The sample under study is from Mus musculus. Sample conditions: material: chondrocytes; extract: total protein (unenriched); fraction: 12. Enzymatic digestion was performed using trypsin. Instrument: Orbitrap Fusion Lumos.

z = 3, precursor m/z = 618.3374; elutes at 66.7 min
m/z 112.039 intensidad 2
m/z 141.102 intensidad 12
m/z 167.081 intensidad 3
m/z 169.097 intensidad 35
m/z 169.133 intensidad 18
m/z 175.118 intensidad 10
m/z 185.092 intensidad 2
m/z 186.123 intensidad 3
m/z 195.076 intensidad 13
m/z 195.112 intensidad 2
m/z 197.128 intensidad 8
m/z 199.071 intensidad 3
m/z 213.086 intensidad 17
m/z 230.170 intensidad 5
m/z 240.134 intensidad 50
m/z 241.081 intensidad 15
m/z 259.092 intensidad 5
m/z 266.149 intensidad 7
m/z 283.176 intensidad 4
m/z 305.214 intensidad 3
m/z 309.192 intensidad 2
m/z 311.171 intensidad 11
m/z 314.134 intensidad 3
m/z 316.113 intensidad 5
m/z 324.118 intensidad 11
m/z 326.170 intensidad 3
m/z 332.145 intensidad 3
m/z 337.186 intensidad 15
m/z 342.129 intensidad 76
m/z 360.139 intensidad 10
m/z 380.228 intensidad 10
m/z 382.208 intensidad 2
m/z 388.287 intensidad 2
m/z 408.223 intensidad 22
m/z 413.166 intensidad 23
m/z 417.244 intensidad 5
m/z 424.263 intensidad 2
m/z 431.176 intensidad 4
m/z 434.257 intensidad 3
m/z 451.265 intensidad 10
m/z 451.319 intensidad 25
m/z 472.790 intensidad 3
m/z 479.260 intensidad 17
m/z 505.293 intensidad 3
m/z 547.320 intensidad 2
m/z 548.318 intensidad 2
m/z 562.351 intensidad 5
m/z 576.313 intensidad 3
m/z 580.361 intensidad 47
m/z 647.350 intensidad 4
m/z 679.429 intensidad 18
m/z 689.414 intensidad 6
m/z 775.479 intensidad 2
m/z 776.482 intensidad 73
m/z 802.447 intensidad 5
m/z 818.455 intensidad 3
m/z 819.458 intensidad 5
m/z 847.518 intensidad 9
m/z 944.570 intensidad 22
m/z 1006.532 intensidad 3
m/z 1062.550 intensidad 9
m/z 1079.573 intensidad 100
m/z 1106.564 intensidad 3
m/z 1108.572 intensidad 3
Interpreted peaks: 451.319 y1; 580.361 y2; 679.429 y3; 776.482 y4; 847.518 y5; 424.263 y5²⁺; 944.570 y6; 472.790 y6²⁺; 259.092 b2; 360.139 b3; 431.176 b4; 562.351 y2-H2O; 380.228 y4-NH3²⁺; 241.081 b2-H2O; 342.129 b3-H2O; 413.166 b4-H2O; 332.145 a3; 141.102 internal-AP-CO; 169.097 internal-AP; 169.133 internal-PV-CO; 197.128 internal-PV; 240.134 internal-APA; 266.149 internal-PAP; 311.171 internal-APAA; 326.170 internal-PVE; 337.186 internal-PAAP; 408.223 internal-PAAPA; 479.260 internal-PAAPAA; 305.214 cleaved tag
Possible peptides:
- (+42.01)-SETAPAAPAAPAPVEK(+304.21)	almost certain
Mods: acetylation on the N-terminus and a TMTpro tag on K16 | Elemental formula: C76[13C]7H134N18[15N]2O27 | Matched intensity: 68% | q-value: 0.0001 | Protein's organism: Mus musculus | Measured neutral mass: 1851.990 Da | Residues the ladder does not order: S1-E2, P5-A10